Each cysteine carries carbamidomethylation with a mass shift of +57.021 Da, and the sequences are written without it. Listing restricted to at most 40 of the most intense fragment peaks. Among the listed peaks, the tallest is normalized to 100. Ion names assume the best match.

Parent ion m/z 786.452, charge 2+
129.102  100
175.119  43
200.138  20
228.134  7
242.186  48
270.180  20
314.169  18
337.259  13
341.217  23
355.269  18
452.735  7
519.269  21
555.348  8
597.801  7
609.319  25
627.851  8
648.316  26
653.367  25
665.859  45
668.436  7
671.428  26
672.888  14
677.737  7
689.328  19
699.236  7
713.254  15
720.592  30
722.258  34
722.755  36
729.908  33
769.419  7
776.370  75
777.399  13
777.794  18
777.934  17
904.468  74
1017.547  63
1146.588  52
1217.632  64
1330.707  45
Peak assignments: 776.370 y6 | 904.468 y7 | 1217.632 y10 | 1017.547 y8 | 1146.588 y9 | 242.186 b2 | 1330.707 y11 | 665.859 y11++ | 175.119 y1 | 729.908 y12++ | 648.316 y5 | 609.319 y10++ | 519.269 y4 | 355.269 b3 | 314.169 internal LAE | 777.934 parent-NH3++ | 337.259 b3-H2O | 555.348 b5 | 452.735 y7++ | 668.436 b6
Best hit: LKLAELKQECLAR (confidence 99%)
PTMs: only the fixed ones; Elemental formula: C68H122N20O20S; Intensity explained: 62%; Backbone bonds with an ion: 10 of 12; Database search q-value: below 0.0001; Precursor neutral mass: 1570.889 Da; Order not fixed by the main ion series: C10-A12

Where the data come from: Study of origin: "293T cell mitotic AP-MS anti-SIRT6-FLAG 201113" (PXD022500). In terms of species, the sample is from Homo sapiens. Sample details: strain: HEK293T; material: cells; treatment: paclitaxel (mitotic arrest); time: mitosis; medium: DMEM with 10% fetal bovine serum; extract: anti-FLAG immunoprecipitation, in-gel digest. Digestion enzyme: trypsin. Instrument and fragmentation method: Q Exactive HF, HCD.